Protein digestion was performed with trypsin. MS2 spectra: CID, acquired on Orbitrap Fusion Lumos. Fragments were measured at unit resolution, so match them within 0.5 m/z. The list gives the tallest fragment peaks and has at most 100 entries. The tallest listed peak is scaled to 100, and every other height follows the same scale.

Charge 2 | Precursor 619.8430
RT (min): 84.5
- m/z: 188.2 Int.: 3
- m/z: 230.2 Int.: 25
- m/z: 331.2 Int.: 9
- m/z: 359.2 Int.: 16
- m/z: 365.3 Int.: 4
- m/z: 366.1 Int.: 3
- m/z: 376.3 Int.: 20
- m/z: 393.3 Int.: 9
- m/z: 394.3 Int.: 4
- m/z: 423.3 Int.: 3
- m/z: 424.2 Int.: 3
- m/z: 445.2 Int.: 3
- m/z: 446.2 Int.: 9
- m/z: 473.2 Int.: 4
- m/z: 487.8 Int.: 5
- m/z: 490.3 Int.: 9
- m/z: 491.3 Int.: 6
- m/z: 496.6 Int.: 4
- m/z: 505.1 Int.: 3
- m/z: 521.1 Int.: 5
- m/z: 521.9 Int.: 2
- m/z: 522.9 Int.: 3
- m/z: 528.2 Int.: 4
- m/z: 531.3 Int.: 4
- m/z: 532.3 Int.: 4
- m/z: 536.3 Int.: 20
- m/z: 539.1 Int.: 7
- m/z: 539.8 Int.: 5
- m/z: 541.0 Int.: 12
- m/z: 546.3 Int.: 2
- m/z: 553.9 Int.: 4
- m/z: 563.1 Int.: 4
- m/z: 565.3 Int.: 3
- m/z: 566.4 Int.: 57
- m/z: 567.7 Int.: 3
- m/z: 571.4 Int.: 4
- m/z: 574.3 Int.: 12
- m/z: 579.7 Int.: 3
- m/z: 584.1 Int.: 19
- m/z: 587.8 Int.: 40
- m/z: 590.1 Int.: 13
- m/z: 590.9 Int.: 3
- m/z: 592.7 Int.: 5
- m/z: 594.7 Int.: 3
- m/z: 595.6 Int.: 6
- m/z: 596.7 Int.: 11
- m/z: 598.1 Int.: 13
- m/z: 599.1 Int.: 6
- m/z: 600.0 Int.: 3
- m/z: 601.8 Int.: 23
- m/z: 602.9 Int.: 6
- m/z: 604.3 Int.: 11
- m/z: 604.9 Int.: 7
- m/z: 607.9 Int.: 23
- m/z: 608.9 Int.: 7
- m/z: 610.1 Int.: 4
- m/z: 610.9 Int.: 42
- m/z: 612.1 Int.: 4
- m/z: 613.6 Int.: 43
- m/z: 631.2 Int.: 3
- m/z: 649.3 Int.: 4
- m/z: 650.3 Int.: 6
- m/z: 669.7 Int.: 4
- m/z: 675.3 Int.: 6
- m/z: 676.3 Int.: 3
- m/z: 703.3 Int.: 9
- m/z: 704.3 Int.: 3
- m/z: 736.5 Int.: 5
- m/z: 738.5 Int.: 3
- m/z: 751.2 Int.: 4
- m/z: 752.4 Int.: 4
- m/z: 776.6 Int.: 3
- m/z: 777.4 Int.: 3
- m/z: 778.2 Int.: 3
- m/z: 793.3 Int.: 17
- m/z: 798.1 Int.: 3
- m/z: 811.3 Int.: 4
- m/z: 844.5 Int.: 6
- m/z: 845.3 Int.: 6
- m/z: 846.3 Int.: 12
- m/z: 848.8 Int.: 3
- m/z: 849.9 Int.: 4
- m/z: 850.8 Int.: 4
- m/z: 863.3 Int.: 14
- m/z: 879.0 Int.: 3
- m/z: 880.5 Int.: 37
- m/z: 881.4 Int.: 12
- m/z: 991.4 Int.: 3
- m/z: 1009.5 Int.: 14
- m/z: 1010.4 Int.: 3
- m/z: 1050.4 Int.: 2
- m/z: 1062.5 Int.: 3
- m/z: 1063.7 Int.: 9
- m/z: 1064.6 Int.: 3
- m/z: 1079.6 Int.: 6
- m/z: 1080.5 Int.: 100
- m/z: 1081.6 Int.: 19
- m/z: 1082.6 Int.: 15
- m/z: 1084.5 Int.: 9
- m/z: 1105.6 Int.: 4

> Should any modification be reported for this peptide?
Yes, the peptide has a TMT 6/10/11-plex tag on the N-terminus, carbamidomethylation on C6 and a TMT 6/10/11-plex tag on K7.

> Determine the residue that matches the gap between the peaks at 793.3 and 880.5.
Subtraction gives 87.2, which matches the residue mass of serine (S) (87.0).

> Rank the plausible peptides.
(tmt)-ESGSIC(cam)K(tmt), confident

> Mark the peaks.
376.3 y1, 536.3 y2, 649.3 y3, 736.5 y4, 793.3 y5, 880.5 y6, 359.2 b1, 446.2 b2, 590.1 b4, 703.3 b5, 863.3 b6, 845.3 b6-H2O, 331.2 a1, 610.9 precursor-H2O++, 590.9 b4 13C, 704.3 b5 13C, 881.4 y6 13C